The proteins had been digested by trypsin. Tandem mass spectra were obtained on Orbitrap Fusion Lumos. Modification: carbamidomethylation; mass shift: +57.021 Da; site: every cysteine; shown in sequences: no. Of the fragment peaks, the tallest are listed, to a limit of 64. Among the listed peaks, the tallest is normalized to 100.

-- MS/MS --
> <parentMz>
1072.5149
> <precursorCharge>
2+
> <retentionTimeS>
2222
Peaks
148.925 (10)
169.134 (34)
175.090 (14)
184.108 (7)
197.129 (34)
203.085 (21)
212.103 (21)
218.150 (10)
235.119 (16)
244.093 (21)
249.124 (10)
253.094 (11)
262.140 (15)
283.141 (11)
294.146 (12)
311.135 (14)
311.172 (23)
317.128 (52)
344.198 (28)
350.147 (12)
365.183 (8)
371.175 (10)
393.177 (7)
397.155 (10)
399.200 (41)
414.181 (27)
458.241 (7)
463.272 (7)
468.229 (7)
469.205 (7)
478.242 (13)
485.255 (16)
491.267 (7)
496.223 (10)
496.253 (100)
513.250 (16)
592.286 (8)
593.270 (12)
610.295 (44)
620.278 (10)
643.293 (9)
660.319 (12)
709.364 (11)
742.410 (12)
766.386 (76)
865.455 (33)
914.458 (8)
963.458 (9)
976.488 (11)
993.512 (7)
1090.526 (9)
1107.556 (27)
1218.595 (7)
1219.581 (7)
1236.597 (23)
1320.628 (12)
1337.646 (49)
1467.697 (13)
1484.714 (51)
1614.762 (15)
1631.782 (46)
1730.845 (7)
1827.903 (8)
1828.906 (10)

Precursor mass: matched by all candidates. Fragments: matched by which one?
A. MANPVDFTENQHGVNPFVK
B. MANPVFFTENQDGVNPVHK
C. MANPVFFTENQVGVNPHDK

Choice C, MANPVFFTENQVGVNPHDK. The matched b and y ions number 8 for A, 15 for B and 21 for C.

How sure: 0.99
Labelled peaks: 169.134 is int PV-28 | 175.090 is a2 | 184.108 is int NP-28 | 197.129 is int PV | 203.085 is b2 | 212.103 is int NP | 235.119 is int PH | 244.093 is int EN | 249.124 is int FT | 253.094 is int HD | 262.140 is y2 | 283.141 is int ANP | 311.172 is int NPV | 317.128 is b3 | 344.198 is int PVF | 350.147 is int PHD | 397.155 is b4-17 | 399.200 is y3 | 414.181 is b4 | 458.241 is int NPVF | 478.242 is y4-18 | 485.255 is a5 | 491.267 is int PVFF | 496.223 is b5-17 | 496.253 is y4 | 513.250 is b5 | 592.286 is y5-18 | 593.270 is y5-17 | 610.295 is y5 | 643.293 is b6-17 | 660.319 is b6 | 709.364 is y6 | 766.386 is y7 | 865.455 is y8 | 914.458 is y16(2+) | 976.488 is y9-17 | 993.512 is y9 | 1090.526 is y10-17 | 1107.556 is y10 | 1218.595 is y11-18 | 1219.581 is y11-17 | 1236.597 is y11 | 1320.628 is y12-17 | 1337.646 is y12 | 1467.697 is y13-17 | 1484.714 is y13 | 1614.762 is y14-17 | 1631.782 is y14 | 1730.845 is y15 | 1827.903 is y16 | 1828.906 is y16 iso1